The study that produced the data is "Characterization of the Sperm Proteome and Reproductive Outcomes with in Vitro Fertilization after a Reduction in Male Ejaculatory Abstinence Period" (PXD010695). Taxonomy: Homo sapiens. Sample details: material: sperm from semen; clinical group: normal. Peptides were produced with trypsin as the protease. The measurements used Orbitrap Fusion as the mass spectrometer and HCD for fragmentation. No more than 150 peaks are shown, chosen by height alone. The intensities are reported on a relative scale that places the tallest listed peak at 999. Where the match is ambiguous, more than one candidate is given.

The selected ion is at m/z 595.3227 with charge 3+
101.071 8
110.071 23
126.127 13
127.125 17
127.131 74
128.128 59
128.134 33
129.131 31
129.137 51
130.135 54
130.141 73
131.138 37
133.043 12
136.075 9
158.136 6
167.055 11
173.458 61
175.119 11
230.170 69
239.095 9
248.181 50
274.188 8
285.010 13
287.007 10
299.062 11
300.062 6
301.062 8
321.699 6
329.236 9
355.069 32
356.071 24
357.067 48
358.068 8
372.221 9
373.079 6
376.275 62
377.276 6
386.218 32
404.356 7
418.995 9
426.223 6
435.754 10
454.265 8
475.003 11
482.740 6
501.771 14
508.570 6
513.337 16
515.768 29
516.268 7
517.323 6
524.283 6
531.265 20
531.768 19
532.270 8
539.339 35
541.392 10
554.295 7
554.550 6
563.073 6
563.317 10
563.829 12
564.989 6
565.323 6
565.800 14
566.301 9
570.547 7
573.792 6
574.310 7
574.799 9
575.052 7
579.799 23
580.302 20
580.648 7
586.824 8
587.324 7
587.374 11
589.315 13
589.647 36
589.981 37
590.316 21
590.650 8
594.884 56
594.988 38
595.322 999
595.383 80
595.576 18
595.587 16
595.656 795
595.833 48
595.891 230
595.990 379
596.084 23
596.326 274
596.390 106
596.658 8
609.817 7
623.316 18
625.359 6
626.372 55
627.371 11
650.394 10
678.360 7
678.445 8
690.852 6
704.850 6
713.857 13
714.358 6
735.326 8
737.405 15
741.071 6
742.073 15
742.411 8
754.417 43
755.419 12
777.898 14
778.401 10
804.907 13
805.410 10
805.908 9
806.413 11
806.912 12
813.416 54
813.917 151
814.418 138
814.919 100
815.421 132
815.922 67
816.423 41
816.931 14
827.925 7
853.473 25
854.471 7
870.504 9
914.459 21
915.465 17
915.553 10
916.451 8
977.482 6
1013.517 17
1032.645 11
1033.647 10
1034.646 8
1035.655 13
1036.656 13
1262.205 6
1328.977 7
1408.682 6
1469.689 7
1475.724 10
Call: [TMT6plex]-QRQEVC[Carbamidomethyl]QSYK[TMT6plex] (98%)
PTMs: a TMT 6/10/11-plex tag on the N-terminus, carbamidomethylation on C6 and a TMT 6/10/11-plex tag on K10
Calculated monoisotopic mass: 1782.9452 Da
Precursor error: +0.6 ppm
Explained intensity: 36%
Bond coverage: 7 of 9
From protein: Annexin A6 (ANXA6, P08133)
Position in protein: 54-63
Protein's organism: Homo sapiens
Order not fixed by the main ion series: Q1-Q3
Fragment annotation:
y1 +K[TMT6plex] 376.275
y2 +Y 539.339
y3 +S 626.372
y5 +C[Carbamidomethyl]Q 914.459
y6 +V 1013.517
b3 2+ +[TMT6plex]-QRQ 321.699
b4 2+ +E 386.218
b5 +V 870.504
b5 2+ 435.754
b6 2+ +C[Carbamidomethyl] 515.768
b7 2+ +Q 579.799
b8 2+ +S 623.316
b9 +Y 1408.682
b9 2+ 704.850
y4-NH3 737.405
b3-NH3 625.359
b5-NH3 853.473
p-H2O 3+ 589.315
p-NH3 3+ 589.647
p 3+ 595.322
imm(Q) 101.071
imm(C(cam)) 133.043
imm(Y) 136.075
tag ion 230.170
tag reporter 126.127
tag reporter 127.125
tag reporter 127.131
tag reporter 128.128
tag reporter 128.134
tag reporter 129.131
tag reporter 129.137
tag reporter 130.135
tag reporter 130.141
tag reporter 131.138
y1 isotope 377.276
b6 2+ isotope 516.268
b7 2+ isotope 580.302
p-NH3 3+ isotope 589.981
p-NH3 3+ 2nd isotope 590.316
p-NH3 3+ 3rd isotope 590.650
y3 isotope 627.371
b5-NH3 isotope 854.471
y5 isotope 915.465